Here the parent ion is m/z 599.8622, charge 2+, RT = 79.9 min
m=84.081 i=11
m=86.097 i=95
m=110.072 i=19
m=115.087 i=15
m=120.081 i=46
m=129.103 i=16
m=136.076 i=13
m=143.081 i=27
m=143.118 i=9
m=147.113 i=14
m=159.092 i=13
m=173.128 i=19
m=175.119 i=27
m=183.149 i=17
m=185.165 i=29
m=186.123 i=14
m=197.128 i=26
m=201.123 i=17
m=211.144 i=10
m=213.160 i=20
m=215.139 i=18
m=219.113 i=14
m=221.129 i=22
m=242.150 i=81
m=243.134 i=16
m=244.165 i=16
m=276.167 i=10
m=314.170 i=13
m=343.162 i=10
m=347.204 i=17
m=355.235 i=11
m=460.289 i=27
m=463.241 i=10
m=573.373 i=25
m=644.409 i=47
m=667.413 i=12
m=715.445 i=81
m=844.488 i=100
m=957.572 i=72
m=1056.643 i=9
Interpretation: AAVLEAAILATR
Estimated confidence: almost certain
Modifications: none; Molecular formula: C53H95N15O16; Theoretical neutral mass: 1197.7081 Da; Precursor error: +1.4 ppm; Backbone bonds with an ion: 10 of 11; Order not shown by the fragments: none
Peak assignments: y8 844.49, imm L/I 86.10, b3 242.15, y7 715.45, y9 957.57, y6 644.41, internal VL-CO 185.17, b2 143.08, y4 460.29, y1 175.12, y5 573.37, internal VL 213.16, internal LE-CO 215.14, y3 347.20, internal LE 243.13, a2 115.09, internal LEA 314.17, b4 355.24, y2 276.17, y10 1056.64

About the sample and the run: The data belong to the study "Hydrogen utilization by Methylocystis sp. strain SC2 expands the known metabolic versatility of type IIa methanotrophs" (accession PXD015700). Organism: Methylocystis hydrogenophila. The sample: strain: SC2; material: cells. The proteins underwent trypsin digestion. Data were collected on Q Exactive.